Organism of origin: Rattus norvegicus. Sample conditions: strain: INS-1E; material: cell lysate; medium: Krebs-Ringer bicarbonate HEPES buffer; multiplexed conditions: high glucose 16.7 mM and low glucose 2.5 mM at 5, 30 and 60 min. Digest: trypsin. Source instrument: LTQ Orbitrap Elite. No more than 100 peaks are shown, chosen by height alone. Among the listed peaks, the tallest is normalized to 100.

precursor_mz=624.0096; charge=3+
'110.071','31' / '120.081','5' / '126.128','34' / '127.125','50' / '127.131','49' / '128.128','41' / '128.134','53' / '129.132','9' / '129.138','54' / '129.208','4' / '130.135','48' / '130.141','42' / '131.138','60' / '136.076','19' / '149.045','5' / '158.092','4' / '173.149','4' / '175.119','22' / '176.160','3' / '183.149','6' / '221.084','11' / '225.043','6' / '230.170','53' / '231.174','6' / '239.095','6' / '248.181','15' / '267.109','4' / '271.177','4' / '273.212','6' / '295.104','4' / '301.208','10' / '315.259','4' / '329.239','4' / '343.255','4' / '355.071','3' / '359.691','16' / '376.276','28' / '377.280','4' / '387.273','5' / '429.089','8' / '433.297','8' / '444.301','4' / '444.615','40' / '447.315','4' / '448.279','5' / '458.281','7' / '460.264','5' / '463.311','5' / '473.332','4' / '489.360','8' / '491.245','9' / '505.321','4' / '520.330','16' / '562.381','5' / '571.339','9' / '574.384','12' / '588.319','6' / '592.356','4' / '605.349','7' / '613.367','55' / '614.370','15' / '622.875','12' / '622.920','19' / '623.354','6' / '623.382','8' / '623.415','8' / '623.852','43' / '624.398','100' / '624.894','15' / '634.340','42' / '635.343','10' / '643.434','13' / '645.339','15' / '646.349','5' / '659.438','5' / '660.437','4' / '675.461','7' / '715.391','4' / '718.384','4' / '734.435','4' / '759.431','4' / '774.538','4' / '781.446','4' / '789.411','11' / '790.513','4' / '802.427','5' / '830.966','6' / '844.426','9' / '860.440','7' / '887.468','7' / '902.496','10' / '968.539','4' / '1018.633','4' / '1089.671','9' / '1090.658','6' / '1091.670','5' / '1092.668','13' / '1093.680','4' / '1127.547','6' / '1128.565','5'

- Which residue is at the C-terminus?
  Lysine (K)

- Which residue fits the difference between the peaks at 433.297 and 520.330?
  Peak-to-peak difference 87.033; matches serine (S), residue mass 87.032.

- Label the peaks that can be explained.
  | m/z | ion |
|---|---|
| 376.276 | y1 +K[TMT6plex] |
| 433.297 | y2 +G |
| 520.330 | y3 +S |
| 734.435 | y5 +DV |
| 968.539 | y7 +YA |
| 329.239 | b1 +[TMT6plex]-V |
| 571.339 | b3 +QN |
| 718.384 | b4 +M[Oxidation] |
| 789.411 | b5 +A |
| 902.496 | b6 +L |
| 136.076 | Imm-Y |
| 230.170 | whole tag |
| 126.128 | reporter ion |
| 127.125 | reporter ion |
| 127.131 | reporter ion |
| 128.128 | reporter ion |
| 128.134 | reporter ion |
| 129.132 | reporter ion |
| 129.138 | reporter ion |
| 130.135 | reporter ion |
| 130.141 | reporter ion |
| 131.138 | reporter ion |
| 231.174 | whole tag isotope |
| 377.280 | y1 isotope |

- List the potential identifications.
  {"[TMT6plex]-VQNM[Oxidation]ALYADVSGK[TMT6plex]": "99%"}

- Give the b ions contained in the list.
  b1, b3, b4, b5 and b6.

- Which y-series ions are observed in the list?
  y1, y2, y3, y5 and y7.

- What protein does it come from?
  Translocon-associated protein subunit delta (Ssr4, Q07984), residues 61 to 73.

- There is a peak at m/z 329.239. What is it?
  That's b1 at m/z 329.239, in other words the first residue (V), charge 1+.